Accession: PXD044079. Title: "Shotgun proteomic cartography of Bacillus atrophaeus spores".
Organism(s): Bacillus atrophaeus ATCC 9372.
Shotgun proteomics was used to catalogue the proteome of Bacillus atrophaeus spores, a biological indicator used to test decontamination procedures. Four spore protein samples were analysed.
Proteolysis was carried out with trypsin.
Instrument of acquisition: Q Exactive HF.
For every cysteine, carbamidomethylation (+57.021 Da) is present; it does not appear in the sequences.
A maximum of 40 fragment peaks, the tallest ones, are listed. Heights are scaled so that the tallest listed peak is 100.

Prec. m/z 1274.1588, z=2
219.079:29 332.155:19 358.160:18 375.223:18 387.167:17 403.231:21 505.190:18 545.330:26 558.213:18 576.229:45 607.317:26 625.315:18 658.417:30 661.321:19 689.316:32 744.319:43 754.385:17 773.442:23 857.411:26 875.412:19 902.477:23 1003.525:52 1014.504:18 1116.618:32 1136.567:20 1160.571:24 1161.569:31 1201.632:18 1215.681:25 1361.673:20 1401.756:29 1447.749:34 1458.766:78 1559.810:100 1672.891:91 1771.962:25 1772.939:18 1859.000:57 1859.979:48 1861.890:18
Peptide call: AM[Oxidation]LEDISVLTGGEVITEDLGLDLK
Est. probability: 99%
Modifications: oxidation on M2
Matched intensity: 67%
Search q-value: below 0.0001
Source protein: Chaperonin GroEL (groEL, A0ABM5LTA9)
Residues: 285-308
Neutral mass: 2546.303 Da
Order not fixed by the main ion series: A1-M2, L3-D5, G12-E13, G20-L21, D22-K24
Fragment ions: {"375.22": "y3", "545.33": "y5", "658.42": "y6", "773.44": "y7", "902.48": "y8", "1003.53": "y9", "1116.62": "y10", "1215.68": "y11", "1401.76": "y13", "1458.77": "y14", "1559.81": "y15", "1672.89": "y16", "1771.96": "y17", "1859.00": "y18", "219.08": "b2", "576.23": "b5", "689.32": "b6", "875.41": "b8", "558.21": "b5-H2O", "625.32": "b6-CH4SO", "857.41": "b8-H2O", "661.32": "a6", "358.16": "LED internal"}
Apparently also in the isolation window: VIAEMGGKDTVVVDEDADVELAAQSIFTSAFGFAGQK (3+, m/z 1272.63): y4 403.23, y6 607.32, y7 754.39, y11 1160.57